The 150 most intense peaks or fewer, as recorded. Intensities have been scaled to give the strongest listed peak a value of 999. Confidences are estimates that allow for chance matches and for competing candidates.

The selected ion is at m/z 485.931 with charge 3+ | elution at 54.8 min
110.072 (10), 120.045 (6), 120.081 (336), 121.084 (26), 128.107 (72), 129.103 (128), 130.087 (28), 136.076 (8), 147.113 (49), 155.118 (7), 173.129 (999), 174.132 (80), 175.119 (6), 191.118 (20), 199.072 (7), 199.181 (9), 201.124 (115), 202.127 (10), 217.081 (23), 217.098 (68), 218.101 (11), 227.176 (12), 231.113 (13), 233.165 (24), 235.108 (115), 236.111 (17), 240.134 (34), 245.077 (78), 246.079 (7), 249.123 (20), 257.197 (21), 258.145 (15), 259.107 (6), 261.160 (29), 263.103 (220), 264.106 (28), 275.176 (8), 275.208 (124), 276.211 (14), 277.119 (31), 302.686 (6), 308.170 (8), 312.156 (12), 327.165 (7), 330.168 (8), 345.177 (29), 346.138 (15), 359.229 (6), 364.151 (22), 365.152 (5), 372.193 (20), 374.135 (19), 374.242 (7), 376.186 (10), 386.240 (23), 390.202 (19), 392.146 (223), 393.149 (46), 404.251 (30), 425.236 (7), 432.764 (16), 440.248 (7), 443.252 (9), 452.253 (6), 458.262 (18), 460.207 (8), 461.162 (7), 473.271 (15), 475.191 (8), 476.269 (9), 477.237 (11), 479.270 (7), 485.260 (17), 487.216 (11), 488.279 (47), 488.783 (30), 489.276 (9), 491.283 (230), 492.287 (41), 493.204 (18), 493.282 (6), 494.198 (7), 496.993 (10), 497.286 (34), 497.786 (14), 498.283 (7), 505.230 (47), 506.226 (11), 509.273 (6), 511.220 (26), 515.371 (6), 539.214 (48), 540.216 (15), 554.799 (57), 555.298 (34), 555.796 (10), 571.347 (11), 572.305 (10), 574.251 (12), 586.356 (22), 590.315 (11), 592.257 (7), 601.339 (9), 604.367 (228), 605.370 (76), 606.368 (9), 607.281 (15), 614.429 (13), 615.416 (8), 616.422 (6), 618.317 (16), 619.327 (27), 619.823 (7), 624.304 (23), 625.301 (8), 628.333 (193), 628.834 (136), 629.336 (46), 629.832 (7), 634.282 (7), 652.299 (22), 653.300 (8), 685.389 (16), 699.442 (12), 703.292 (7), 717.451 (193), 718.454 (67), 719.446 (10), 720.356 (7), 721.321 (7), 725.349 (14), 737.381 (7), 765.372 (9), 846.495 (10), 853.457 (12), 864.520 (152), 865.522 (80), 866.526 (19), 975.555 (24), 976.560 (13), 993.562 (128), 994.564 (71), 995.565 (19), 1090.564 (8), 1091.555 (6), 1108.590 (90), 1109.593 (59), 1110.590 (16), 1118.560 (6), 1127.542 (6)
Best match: SIFDEFLLSEKK
Match confidence: confident
Calculated monoisotopic mass: 1454.7657 Da
Species: Homo sapiens
Neutral mass: 1454.771 Da
Peak identities: 120.081 = immonium F | 121.084 = immonium F isotope | 129.103 = y1-H2O | 130.087 = y1-NH3 | 147.113 = y1 | 173.129 = a2 | 174.132 = a2 isotope | 199.072 = internal SE-H2O | 199.181 = internal LL-CO | 201.124 = b2 | 202.127 = b2 isotope | 217.081 = internal SE | 227.176 = internal LL | 233.165 = internal IF-CO | 235.108 = internal FD-CO | 236.111 = internal FD-CO isotope | 240.134 = internal EK-H2O | 245.077 = internal DE | 246.079 = internal DE isotope | 249.123 = internal EF-CO | 257.197 = y2-H2O | 258.145 = internal EK | 259.107 = internal EF-H2O | 261.160 = internal IF | 263.103 = internal FD | 264.106 = internal FD isotope | 275.208 = y2 | 276.211 = y2 isotope | 277.119 = internal EF | 302.686 = y5++ | 312.156 = internal LSE-H2O | 327.165 = internal SEK-H2O | 330.168 = internal LSE | 345.177 = internal SEK | 359.229 = y6++ | 372.193 = internal EFL-H2O | 374.135 = internal FDE-H2O | 374.242 = internal FLL | 376.186 = internal IFD | 386.240 = y3-H2O | 390.202 = internal EFL | 392.146 = internal FDE | 393.149 = internal FDE isotope | 404.251 = y3 | 432.764 = y7++ | 443.252 = internal LLSE | 458.262 = internal LSEK | 473.271 = y4-H2O | 488.279 = y8-H2O++ | 488.783 = y8-H2O++ isotope | 491.283 = y4 | 492.287 = y4 isotope | 497.286 = y8++ | 497.786 = y8++ isotope | 505.230 = internal IFDE | 539.214 = internal FDEF | 540.216 = internal FDEF isotope | 554.799 = y9++ | 555.298 = y9++ isotope | 555.796 = y9++ 2nd isotope | 574.251 = b5-H2O | 586.356 = y5-H2O | 592.257 = b5 | 604.367 = y5 | 605.370 = y5 isotope | 619.327 = y10-H2O++ | 619.823 = y10-H2O++ isotope | 628.333 = y10++ | 628.834 = y10++ isotope | 629.336 = y10++ 2nd isotope | 629.832 = y10++ 3rd isotope | 699.442 = y6-H2O | 717.451 = y6 | 718.454 = y6 isotope | 721.321 = b6-H2O | 864.520 = y7 | 865.522 = y7 isotope | 866.526 = y7 2nd isotope | 975.555 = y8-H2O | 976.560 = y8-H2O isotope | 993.562 = y8 | 994.564 = y8 isotope | 995.565 = y8 2nd isotope | 1108.590 = y9 | 1109.593 = y9 isotope | 1110.590 = y9 2nd isotope

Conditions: Species sampled: Homo sapiens. MS2 fragmentation method: HCD.